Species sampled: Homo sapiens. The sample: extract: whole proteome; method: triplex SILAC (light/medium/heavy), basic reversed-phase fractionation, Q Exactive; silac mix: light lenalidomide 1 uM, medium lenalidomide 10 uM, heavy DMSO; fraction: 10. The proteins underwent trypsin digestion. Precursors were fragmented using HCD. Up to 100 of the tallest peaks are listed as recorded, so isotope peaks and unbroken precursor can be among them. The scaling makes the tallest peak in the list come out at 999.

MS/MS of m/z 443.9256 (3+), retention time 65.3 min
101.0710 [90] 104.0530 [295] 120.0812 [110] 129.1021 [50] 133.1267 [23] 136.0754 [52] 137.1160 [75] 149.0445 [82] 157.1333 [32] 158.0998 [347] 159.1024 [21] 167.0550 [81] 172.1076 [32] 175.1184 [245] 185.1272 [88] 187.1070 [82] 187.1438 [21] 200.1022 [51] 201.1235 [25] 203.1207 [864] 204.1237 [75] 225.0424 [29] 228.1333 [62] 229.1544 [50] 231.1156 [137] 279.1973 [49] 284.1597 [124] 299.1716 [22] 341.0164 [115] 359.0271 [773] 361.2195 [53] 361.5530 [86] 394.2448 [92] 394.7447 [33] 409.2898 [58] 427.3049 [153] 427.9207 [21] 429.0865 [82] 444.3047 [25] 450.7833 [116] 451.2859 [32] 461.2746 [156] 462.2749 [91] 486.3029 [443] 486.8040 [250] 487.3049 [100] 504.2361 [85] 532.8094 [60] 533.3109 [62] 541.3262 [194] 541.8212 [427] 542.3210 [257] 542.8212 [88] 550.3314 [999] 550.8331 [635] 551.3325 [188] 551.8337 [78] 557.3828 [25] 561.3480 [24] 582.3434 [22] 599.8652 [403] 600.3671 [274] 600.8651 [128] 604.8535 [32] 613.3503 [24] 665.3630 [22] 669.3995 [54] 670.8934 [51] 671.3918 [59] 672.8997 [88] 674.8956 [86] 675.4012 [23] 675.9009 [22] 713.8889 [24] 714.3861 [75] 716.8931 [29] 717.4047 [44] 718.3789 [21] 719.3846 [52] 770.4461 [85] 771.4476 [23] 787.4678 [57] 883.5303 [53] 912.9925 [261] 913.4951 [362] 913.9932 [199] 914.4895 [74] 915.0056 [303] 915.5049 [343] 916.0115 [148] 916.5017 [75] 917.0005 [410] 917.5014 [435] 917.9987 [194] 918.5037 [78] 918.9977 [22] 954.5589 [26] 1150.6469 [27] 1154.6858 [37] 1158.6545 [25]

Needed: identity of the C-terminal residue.
Arginine [R].

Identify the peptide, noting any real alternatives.
MVQALTELLRR
Conf.: very strong

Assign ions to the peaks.
101.0710 imm Q; 104.0530 imm M; 157.1333 int(AL-CO); 172.1076 int(QA-CO); 175.1184 y1; 185.1272 int(AL); 200.1022 int(QA); 203.1207 a2; 204.1237 a2+i; 228.1333 int(VQ); 231.1156 b2; 279.1973 y4^2; 299.1716 int(VQA); 394.2448 y6^2; 394.7447 y6^2+i; 450.7833 y7^2; 451.2859 y7^2+i; 486.3029 y8^2; 486.8040 y8^2+i; 487.3049 y8^2+2i; 541.3262 y9-H2O^2; 541.8212 y9-NH3^2; 542.3210 y9-NH3^2+i; 542.8212 y9-NH3^2+2i; 550.3314 y9^2; 550.8331 y9^2+i; 551.3325 y9^2+2i; 551.8337 y9^2+3i; 557.3828 y4; 599.8652 y10^2; 600.3671 y10^2+i; 600.8651 y10^2+2i; 669.3995 y5-NH3; 770.4461 y6-NH3; 771.4476 y6-NH3+i; 883.5303 y7-NH3